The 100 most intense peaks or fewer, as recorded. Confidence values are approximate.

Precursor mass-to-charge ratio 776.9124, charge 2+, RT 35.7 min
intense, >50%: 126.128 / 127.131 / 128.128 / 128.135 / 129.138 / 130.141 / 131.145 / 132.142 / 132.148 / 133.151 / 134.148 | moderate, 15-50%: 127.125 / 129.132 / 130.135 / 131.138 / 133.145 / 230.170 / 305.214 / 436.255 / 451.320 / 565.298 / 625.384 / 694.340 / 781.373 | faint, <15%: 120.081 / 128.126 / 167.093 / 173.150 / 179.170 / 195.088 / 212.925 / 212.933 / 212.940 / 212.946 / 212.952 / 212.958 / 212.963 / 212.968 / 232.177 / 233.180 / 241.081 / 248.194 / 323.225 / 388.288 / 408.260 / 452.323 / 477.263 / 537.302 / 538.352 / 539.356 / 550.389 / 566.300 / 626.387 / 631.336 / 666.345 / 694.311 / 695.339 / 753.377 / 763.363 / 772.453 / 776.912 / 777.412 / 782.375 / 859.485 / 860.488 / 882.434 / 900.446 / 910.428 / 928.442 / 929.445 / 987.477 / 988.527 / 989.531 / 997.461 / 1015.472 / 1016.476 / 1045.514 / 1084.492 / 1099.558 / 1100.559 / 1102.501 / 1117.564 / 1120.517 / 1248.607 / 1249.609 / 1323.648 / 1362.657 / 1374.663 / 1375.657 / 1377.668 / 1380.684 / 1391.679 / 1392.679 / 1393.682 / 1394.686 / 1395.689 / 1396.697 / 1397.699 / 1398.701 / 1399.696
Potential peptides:
1. (+304.21)-MEESFSSK(+304.21) [almost certain, 99%]
Molecular formula: C55[13C]14H111N11[15N]4O22S
Calculated monoisotopic mass: 1551.8100 Da
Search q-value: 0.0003
Species: Rattus norvegicus
Precursor neutral mass: 1551.810 Da
Stretches of unproven order: none
Fragment matches: 120.08 is immonium F, 126.13 is reporter, 127.13 is reporter, 127.13 is reporter, 128.13 is reporter, 128.13 is reporter, 128.14 is reporter, 129.13 is reporter, 129.14 is reporter, 130.14 is reporter, 130.14 is reporter, 131.14 is reporter, 131.15 is reporter, 132.14 is reporter, 132.15 is reporter, 133.15 is reporter, 133.15 is reporter, 134.15 is reporter, 305.21 is tag ion, 408.26 is a1, 436.26 is b1, 451.32 is y1, 452.32 is y1 M+1, 537.30 is a2, 538.35 is y2, 539.36 is y2 M+1, 565.30 is b2, 566.30 is b2 M+1, 625.38 is y3, 626.39 is y3 M+1, 666.35 is a3, 694.34 is b3, 695.34 is b3 M+1, 753.38 is a4, 763.36 is b4-18, 772.45 is y4, 776.91 is precursor(2+), 777.41 is precursor(2+) M+1, 781.37 is b4, 782.38 is b4 M+1, 859.49 is y5, 860.49 is y5 M+1, 900.45 is a5, 910.43 is b5-18, 928.44 is b5, 929.45 is b5 M+1, 987.48 is a6, 988.53 is y6, 989.53 is y6 M+1, 997.46 is b6-18, 1015.47 is b6, 1016.48 is b6 M+1, 1084.49 is b7-18, 1099.56 is y7-18, 1100.56 is y7-18 M+1, 1102.50 is b7, 1117.56 is y7

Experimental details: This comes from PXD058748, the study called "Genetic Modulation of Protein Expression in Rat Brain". Sampled organism(s): Rattus norvegicus. Recorded for this sample: material: whole brain. Proteins were subjected to digestion with trypsin. The peptide ions were fragmented by HCD; the mass spectrometer was Orbitrap Fusion.